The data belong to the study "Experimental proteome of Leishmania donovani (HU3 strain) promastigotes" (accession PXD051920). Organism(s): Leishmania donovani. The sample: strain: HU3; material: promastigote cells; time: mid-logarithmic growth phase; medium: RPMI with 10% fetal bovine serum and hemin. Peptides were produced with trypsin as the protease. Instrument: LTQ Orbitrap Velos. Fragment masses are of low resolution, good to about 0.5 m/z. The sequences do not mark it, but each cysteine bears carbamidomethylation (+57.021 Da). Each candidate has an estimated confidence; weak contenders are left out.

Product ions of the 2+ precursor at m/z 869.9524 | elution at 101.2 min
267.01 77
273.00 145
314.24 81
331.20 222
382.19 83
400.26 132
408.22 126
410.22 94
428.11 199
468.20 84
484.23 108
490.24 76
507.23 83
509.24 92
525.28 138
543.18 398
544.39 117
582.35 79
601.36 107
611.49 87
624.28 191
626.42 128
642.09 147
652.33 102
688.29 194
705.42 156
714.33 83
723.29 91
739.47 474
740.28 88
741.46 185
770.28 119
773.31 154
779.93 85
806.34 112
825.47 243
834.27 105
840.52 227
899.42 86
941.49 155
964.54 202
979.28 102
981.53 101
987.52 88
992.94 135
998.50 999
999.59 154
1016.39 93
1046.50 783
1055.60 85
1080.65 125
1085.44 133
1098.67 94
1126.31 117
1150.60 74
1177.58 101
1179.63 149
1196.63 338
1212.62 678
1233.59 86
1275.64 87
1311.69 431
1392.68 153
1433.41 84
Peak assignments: 314.24 = y3-NH3, 331.20 = y3, 400.26 = a5, 410.22 = b5-H2O, 428.11 = b5, 509.24 = b6-H2O, 525.28 = y5-H2O, 543.18 = y5, 624.28 = b7-H2O or y6-H2O, 642.09 = b7 or y6, 723.29 = b8-H2O, 739.47 = y7, 740.28 = y7 M+1, 741.46 = b8, 840.52 = y8, 899.42 = b10, 941.49 = y9, 981.53 = y10-NH3, 998.50 = y10, 999.59 = y10 M+1, 1196.63 = b13, 1212.62 = y12, 1275.64 = b14-H2O, 1311.69 = y13, 1392.68 = y14-H2O
What it could be:
1. EGAAVVDVGTTPVPDPSK | high
Molecular formula: C75H123N19O28
Calculated monoisotopic mass: 1737.8785 Da
Precursor error: +6.8 ppm
Measured neutral mass: 1737.890 Da
Order not shown by the fragments: E1-V5, D7-V8, P12-V13, P14-D15, P16-K18